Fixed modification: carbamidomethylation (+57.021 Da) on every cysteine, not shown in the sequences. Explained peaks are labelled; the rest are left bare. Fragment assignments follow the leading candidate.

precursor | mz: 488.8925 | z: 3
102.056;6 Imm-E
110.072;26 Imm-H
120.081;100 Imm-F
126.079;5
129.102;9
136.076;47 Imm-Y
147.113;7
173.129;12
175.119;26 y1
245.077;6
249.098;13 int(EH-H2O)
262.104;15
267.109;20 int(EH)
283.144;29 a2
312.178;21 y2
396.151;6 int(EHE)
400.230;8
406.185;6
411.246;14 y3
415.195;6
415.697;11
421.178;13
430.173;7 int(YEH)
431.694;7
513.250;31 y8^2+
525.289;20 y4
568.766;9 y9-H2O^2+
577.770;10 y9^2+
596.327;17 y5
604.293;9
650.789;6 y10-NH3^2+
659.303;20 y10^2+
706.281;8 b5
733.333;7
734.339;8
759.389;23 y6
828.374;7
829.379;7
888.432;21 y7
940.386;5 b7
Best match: FYEHEYANVHR 0.99
Modifications: none
Mass error: -1.7 ppm
Bonds covered: 10 of 10
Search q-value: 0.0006
Peptide ends: one end was not made by the enzyme

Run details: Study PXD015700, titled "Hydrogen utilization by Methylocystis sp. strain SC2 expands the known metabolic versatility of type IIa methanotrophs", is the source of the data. This sample is of Methylocystis hydrogenophila origin. Recorded for this sample: strain: SC2; material: cells. Protease: trypsin. Acquisition instrument: Q Exactive.